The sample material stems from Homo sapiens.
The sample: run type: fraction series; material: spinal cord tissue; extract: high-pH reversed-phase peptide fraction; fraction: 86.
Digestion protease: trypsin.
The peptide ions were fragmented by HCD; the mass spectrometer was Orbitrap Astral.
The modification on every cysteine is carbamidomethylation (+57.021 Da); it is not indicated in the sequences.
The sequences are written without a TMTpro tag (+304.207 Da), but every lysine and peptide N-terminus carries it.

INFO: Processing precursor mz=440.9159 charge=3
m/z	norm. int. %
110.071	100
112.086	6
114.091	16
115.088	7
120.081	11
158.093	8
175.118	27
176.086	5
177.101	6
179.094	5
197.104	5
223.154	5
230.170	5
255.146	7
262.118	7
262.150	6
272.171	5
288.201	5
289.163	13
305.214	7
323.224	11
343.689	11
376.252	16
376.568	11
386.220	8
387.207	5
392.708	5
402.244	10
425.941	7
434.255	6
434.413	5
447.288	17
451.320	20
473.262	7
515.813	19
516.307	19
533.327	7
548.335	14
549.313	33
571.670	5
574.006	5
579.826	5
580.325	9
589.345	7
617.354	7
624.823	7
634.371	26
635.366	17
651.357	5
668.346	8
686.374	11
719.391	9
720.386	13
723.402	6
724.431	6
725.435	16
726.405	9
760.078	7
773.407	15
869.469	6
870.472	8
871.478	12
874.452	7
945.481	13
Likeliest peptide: AATSHFNIR
P(correct): 0.99
Modified residues: only the fixed ones
Monoisotopic mass: 1319.7271 Da
Cleavages seen: 8 of 8
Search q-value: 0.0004
Species: Homo sapiens
Residues whose order the peaks leave open: none
Annotated peaks: {"imm(H)": 110.071, "y4": 549.313, "y1": 175.118, "b2": 447.288, "b4": 635.366, "b1": 376.252, "y6": 773.407, "b3": 548.335, "y8": 945.481, "y5²⁺": 343.689, "y5": 686.374, "imm(F)": 120.081, "y3": 402.244, "y1-NH3": 158.093, "tag ion": 305.214, "b4-H2O": 617.354, "y7": 874.452, "internal-FN": 262.118, "imm(R-NH3)": 112.086, "y6²⁺": 387.207, "y2": 288.201}